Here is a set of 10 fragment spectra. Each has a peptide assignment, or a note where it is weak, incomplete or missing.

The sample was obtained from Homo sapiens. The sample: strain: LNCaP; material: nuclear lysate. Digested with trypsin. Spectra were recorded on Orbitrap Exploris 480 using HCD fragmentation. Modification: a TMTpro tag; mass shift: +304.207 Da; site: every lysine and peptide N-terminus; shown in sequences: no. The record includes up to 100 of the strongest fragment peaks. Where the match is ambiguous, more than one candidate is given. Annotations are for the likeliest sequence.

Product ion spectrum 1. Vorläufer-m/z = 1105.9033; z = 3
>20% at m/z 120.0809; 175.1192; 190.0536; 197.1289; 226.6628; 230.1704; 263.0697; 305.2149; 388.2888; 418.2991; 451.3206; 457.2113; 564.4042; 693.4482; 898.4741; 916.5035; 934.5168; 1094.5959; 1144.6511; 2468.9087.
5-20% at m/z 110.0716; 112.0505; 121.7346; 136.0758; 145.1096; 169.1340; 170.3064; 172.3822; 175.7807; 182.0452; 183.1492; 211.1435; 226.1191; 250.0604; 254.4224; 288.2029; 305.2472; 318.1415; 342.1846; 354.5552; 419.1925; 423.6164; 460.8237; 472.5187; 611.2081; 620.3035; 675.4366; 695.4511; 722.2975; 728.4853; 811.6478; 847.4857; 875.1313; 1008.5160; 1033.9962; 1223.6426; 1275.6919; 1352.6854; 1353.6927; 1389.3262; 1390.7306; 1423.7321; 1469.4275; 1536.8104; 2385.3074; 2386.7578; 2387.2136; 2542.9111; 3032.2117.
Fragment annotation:
175.1192: y1 +R
288.2029: y2 +L
898.4741: y8
1094.5959: y10 +PV
1223.6426: y11 +E
1352.6854: y12 +E
1423.7321: y13 +A
1536.8104: y14 +L
418.2991: b1 +L
675.4366: b4 +LGS
847.4857: b6 +DG
934.5168: b7 +S
1144.6511: b9 +PL
1275.6919: b10 +M
1390.7306: b11 +D
916.5035: b7-H2O
342.1846: int. PLM
457.2113: int. PLMD
305.2149: cleaved tag
1353.6927: y12+i
Call: LLGSDGSPLMDM[Oxidation]LQLAEEPVPQAGQELR isolated at M+1
Chance of being right: 0.95
Lower-ranked matches: none

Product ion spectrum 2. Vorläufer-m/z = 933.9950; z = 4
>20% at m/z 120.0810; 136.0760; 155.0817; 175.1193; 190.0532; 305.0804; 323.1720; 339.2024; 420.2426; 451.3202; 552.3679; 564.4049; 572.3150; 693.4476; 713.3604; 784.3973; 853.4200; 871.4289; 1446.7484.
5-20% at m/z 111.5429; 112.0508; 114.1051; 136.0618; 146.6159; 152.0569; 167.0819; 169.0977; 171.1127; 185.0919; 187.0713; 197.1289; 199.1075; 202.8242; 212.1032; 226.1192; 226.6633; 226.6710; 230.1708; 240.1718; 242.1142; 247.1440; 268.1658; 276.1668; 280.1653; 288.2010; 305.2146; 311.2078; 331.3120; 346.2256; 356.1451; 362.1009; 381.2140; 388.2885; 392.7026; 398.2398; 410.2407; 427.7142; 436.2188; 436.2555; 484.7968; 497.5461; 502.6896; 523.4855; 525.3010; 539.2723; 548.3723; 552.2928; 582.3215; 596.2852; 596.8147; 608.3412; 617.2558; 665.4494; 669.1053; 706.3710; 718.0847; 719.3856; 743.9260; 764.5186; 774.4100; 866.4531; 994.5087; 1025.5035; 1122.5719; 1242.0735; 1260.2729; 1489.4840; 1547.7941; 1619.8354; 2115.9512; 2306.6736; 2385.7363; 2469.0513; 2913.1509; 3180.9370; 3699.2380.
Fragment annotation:
175.1193: y1 +R
276.1668: y2 +T
572.3150: y5 +PQA
719.3856: y6 +F
866.4531: y7 +F
994.5087: y8 +Q
1122.5719: y9 +Q
1446.7484: y12 +PNL
1547.7941: y13 +T
774.4100: y13^2
525.3010: b2 +GY
582.3215: b3 +G
713.3604: b4 +M
784.3973: b5 +A
871.4289: b6 +S
1025.5035: b8 +PG
853.4200: b6-H2O
242.1142: int. SPG
268.1658: int. PGL
323.1720: int. PPQ
339.2024: int. PQL
410.2407: int. PQLA
436.2555: int. PPQL
608.3412: int. PPQLAT
120.0810: imm(F)
136.0760: imm(Y)
305.2146: cleaved tag
Call: GYGMASPGLAAPSLTPPQLATPNLQQFFPQATR isolated at M+1
Chance of being right: 0.90
Lower-ranked matches: none

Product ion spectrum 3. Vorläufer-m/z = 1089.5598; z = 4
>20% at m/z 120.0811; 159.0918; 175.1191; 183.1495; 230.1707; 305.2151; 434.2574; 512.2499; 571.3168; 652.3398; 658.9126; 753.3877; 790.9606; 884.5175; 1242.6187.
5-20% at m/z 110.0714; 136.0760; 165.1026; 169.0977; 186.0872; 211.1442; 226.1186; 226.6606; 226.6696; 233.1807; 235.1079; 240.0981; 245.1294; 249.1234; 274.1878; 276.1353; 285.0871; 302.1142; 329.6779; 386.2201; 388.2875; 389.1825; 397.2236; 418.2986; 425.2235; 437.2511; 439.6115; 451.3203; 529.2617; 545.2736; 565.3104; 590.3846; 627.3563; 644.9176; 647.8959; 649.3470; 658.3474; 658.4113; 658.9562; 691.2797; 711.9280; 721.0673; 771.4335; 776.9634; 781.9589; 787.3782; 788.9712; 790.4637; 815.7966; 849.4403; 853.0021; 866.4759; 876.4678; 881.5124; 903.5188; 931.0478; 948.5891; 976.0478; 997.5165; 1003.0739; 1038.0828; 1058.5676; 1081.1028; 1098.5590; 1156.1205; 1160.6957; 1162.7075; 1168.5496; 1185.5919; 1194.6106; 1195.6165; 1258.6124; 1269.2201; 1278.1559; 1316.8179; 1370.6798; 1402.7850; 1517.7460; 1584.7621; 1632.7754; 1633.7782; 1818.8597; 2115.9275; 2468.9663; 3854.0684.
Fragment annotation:
175.1191: y1 +R
274.1878: y2 +V
437.2511: y3 +Y
565.3104: y4 +Q
652.3398: y5 +S
753.3877: y6 +T
866.4759: y7 +L
997.5165: y8 +M
1098.5590: y9 +T
1185.5919: y10 +S
1242.6187: y11 +G
1370.6798: y12 +Q
1517.7460: y13 +F
1632.7754: y14 +D
1818.8597: y15 +W
434.2574: b1 +E
571.3168: b2 +H
658.3474: b3 +S
329.6779: b3^2
771.4335: b4 +L
386.2201: b4^2
884.5175: b5 +I
1316.8179: b6 +K
658.9126: b6^2
439.6115: b6^3
788.9712: b8^2 +PY
853.0021: b9^2 +Q
881.5124: b10^2 +G
931.0478: b11^2 +V
1003.0739: b13^2 +GS
849.4403: y7-NH3
425.2235: y7-NH3^2
1038.0828: b14-NH3^2
1081.1028: b15-H2O^2
183.1495: int. PL-CO
186.0872: int. QG
211.1442: int. PL
276.1353: int. FQ
302.1142: int. WD
389.1825: int. PYQ
397.2236: int. PLW
512.2499: int. PLWD
545.2736: int. PYQGV
787.3782: int. PLWDFQ
110.0714: imm(H)
120.0811: imm(F)
136.0760: imm(Y)
159.0918: imm(W)
305.2151: cleaved tag
1633.7782: y14+i
Call: EHSLIKPYQGVGSSSM[Oxidation]PLWDFQGSTMLTSQYVR isolated at M+1
Chance of being right: 0.98
Lower-ranked matches: none

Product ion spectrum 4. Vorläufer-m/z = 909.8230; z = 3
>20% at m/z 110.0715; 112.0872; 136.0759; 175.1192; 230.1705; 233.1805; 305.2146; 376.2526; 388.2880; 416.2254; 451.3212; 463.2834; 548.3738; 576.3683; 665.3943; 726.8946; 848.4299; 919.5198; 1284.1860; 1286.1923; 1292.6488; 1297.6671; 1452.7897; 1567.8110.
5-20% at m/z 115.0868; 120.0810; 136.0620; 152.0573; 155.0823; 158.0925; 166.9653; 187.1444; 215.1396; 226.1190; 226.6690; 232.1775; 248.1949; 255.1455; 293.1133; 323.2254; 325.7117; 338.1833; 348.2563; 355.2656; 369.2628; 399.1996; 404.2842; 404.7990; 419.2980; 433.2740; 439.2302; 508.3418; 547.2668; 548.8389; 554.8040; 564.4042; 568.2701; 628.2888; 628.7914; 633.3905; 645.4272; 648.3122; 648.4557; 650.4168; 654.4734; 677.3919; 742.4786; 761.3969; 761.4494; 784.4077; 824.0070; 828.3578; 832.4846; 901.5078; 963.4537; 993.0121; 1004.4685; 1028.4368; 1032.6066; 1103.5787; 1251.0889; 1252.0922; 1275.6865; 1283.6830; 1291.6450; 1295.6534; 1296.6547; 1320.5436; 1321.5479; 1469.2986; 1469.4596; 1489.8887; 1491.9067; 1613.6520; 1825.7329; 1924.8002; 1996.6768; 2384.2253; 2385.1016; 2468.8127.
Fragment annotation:
175.1192: y1 +R
416.2254: y4 +PGS
547.2668: y5 +M
648.3122: y6 +T
761.3969: y7 +L
848.4299: y8 +S
963.4537: y9 +D
1452.7897: y11 +GK
726.8946: y11^2
1567.8110: y12 +N[Deamidated]
784.4077: y12^2
376.2526: b1 +A
463.2834: b2 +S
576.3683: b3 +L
633.3905: b4 +G
761.4494: b5 +Q
832.4846: b6 +A
919.5198: b7 +S
1032.6066: b8 +I
1275.6865: b10 +QN[Deamidated]
158.0925: y1-NH3
399.1996: y4-NH3
901.5078: b7-H2O
348.2563: a1
548.3738: a3
112.0872: imm(R-NH3)
305.2146: cleaved tag
Call: ASLGQASIQN[Deamidated]GKDSLTMPGSR
Chance of being right: 0.90
Lower-ranked matches: none

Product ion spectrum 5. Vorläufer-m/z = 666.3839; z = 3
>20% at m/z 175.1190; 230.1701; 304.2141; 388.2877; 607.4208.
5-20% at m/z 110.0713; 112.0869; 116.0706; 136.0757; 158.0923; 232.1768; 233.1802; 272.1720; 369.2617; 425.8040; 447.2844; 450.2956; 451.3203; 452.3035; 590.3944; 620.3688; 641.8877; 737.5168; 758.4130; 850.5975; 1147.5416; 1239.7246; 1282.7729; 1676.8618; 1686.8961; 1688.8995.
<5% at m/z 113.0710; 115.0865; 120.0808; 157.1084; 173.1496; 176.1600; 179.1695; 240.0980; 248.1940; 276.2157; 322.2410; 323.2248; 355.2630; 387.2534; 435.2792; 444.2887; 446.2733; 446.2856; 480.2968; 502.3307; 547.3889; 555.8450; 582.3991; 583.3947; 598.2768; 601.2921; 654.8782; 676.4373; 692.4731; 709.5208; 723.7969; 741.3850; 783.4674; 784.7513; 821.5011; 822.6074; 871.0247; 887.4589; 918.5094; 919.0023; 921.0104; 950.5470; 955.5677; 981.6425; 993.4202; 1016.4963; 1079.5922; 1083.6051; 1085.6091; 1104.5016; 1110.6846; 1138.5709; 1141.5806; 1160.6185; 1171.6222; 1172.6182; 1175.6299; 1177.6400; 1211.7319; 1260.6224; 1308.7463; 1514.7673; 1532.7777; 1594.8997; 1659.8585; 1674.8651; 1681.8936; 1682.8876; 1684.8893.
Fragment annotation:
175.1190: y1 +R
607.4208: y2 +K
304.2141: y2^2
758.4130: y3 +C[Trioxidation]
887.4589: y4 +E
1016.4963: y5 +E
1147.5416: y6 +M
1260.6224: y7 +L
737.5168: b1 +K
369.2617: b1^2
850.5975: b2 +L
425.8040: b2^2
981.6425: b3 +M
1110.6846: b4 +E
555.8450: b4^2
1239.7246: b5 +E
620.3688: b5^2
157.1084: y1-H2O
158.0923: y1-NH3
590.3944: y2-NH3
741.3850: y3-NH3
709.5208: a1
822.6074: a2
1211.7319: a5
112.0869: imm(R-NH3)
Call: KLMEEC[Trioxidation]KR
Chance of being right: 0.90
Lower-ranked matches: none

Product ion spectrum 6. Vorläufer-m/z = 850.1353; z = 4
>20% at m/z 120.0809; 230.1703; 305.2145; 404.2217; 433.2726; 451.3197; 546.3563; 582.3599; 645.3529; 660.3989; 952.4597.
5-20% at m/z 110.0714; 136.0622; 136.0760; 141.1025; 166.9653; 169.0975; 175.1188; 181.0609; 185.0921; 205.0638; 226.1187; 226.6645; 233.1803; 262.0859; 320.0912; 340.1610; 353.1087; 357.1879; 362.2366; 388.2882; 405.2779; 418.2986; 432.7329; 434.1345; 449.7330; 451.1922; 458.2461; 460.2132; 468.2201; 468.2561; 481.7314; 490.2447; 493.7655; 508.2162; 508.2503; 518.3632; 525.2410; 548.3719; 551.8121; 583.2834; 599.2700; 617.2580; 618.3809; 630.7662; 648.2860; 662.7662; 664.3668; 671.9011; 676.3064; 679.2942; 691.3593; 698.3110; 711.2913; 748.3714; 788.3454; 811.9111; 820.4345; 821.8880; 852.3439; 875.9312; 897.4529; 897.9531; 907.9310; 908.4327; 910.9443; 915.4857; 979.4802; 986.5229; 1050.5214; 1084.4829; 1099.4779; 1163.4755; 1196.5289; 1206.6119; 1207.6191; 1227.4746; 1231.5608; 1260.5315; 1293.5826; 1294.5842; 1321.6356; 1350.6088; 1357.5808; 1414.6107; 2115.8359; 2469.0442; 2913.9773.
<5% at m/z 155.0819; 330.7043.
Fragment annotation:
175.1188: y1 +R
648.2860: y5
1227.4746: y10
662.7662: y11^2 +P
711.2913: y12^2 +P
362.2366: b1 +G
433.2726: b2 +A
546.3563: b3 +I
660.3989: b4 +N
979.4802: b7 +M[Oxidation]GD
1050.5214: b8 +A
852.3439: y15-NH3^2
915.4857: b7-CH4SO
986.5229: b8-CH4SO
405.2779: a2
518.3632: a3
226.1187: int. PAG
320.0912: int. M[Oxidation]GD
340.1610: int. PAGN
434.1345: int. NM[Oxidation]GD
468.2201: int. PAGNQ
508.2503: int. PAPAGN
525.2410: int. PAGNQG
120.0809: imm(F)
305.2145: cleaved tag
Call: GAINM[Oxidation]GDAFSPAPAGNQGPPPMMGM[Dioxidation]NMNNR
Chance of being right: 0.15
Lower-ranked matches: GAINM[Oxidation]GDAFSPAPAGNQGPPPMM[Dioxidation]GMNMNNR, probability 0.15; GAINM[Oxidation]GDAFSPAPAGNQGPPPM[Dioxidation]MGMNMNNR, probability 0.10

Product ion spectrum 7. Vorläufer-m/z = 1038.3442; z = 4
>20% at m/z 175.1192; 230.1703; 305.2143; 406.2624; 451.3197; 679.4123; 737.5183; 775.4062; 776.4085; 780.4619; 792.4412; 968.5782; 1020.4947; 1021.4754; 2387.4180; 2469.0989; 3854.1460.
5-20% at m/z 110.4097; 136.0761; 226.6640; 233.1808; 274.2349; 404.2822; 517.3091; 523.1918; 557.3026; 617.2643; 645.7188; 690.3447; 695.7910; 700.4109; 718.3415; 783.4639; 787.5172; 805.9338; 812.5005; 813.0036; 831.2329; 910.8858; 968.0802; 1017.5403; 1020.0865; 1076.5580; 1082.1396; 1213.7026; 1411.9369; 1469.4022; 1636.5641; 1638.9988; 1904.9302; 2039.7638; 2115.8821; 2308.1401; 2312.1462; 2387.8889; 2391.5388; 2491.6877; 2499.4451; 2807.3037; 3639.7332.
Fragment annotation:
451.3197: y1 +K
679.4123: y3 +PM
780.4619: y4 +T
805.9338: y12^2
737.5183: b1 +K
812.5005: b6^2
968.0802: b9^2 +PVD
645.7188: b9^3
1213.7026: b13^2
136.0761: imm(Y)
305.2143: cleaved tag
813.0036: b6^2+i
968.5782: b9^2+i
Call: KPKNENPVDYTVQIPPSTTYAITPMK isolated at M+1
Chance of being right: 0.90
Lower-ranked matches: none

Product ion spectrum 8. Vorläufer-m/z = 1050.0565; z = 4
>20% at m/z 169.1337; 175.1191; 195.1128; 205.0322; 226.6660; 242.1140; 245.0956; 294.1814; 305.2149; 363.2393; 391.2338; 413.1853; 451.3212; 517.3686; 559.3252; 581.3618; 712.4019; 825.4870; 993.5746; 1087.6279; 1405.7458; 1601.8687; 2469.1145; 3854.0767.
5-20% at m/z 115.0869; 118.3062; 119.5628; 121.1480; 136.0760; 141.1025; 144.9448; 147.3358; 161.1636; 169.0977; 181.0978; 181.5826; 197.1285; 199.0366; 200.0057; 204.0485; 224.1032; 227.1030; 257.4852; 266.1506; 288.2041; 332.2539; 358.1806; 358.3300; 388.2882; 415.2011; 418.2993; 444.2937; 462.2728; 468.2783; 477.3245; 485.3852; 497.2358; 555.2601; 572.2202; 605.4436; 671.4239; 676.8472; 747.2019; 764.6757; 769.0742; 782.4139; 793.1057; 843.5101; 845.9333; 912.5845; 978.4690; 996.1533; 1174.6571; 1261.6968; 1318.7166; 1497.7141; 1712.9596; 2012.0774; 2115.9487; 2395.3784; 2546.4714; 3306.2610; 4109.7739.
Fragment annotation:
175.1191: y1 +R
288.2041: y2 +I
444.2937: y4 +GV
671.4239: y6 +QV
843.5101: y8 +AT
1087.6279: y10 +PF
1174.6571: y11 +S
1261.6968: y12 +S
1318.7166: y13 +G
1405.7458: y14 +S
1601.8687: y16 +PV
468.2783: b1 +Y
581.3618: b2 +L
712.4019: b3 +M
825.4870: b4 +L
993.5746: b6 +PA
224.1032: int. PGS-H2O
242.1140: int. PGS
266.1506: int. PAP
294.1814: int. PPV
358.1806: int. PM[Oxidation]L
391.2338: int. PPPV
413.1853: int. PAPM[Oxidation]
415.2011: int. PM[Oxidation]LG
462.2728: int. PPVPA
559.3252: int. PPPVPA
136.0760: imm(Y)
305.2149: cleaved tag
Call: YLMLPAPM[Oxidation]LGSAETPPPVPAPGSPVSGSSPFATQVGVIR isolated at M+1
Chance of being right: 0.85
Lower-ranked matches: none

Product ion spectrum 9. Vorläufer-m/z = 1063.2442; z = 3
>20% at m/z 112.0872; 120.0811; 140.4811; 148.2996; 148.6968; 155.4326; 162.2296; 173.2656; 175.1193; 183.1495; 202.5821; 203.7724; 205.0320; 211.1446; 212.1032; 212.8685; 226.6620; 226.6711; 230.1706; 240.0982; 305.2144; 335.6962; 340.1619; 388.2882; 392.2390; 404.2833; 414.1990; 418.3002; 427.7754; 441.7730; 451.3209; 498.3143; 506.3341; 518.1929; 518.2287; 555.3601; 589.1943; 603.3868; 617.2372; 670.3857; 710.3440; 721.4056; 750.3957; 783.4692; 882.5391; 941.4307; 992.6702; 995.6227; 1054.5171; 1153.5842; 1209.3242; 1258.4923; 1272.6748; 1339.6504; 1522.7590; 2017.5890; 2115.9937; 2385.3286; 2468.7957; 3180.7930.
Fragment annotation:
175.1193: y1 +R
710.3440: y6
941.4307: y9 +GSS
1054.5171: y10 +L
1153.5842: y11 +V
1339.6504: y13 +GE
418.3002: b1 +L
555.3601: b2 +H
670.3857: b3 +D
335.6962: b3^2
783.4692: b4 +L
392.2390: b4^2
882.5391: b5 +V
441.7730: b5^2
995.6227: b6 +L
498.3143: b6^2
603.3868: b8^2 +PL
414.1990: int. QGEV
112.0872: imm(R-NH3)
305.2144: cleaved tag
Call: LHDLVLPLVMGVQQGEVLGSSPYTSSR isolated at M+1
Chance of being right: 0.95
Lower-ranked matches: none

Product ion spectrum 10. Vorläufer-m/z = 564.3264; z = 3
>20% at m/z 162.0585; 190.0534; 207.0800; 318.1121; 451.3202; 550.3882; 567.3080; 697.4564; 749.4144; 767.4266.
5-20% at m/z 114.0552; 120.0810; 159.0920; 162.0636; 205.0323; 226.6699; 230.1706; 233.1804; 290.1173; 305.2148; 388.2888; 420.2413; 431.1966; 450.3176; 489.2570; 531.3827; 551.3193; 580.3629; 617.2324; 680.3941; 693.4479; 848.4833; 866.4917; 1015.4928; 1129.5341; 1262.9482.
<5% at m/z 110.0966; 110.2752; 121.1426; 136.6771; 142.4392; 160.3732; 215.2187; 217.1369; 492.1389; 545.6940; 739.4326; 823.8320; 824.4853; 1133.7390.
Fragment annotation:
451.3202: y1 +K
580.3629: y2 +E
693.4479: y3 +L
824.4853: y4 +M
420.2413: b1 +D
567.3080: b2 +F
680.3941: b3 +L
767.4266: b4 +S
866.4917: b5 +V
749.4144: b4-H2O
848.4833: b5-H2O
739.4326: a4
120.0810: imm(F)
305.2148: cleaved tag
Call: DFLSVMLEK isolated at M+1
Chance of being right: 0.99
Lower-ranked matches: none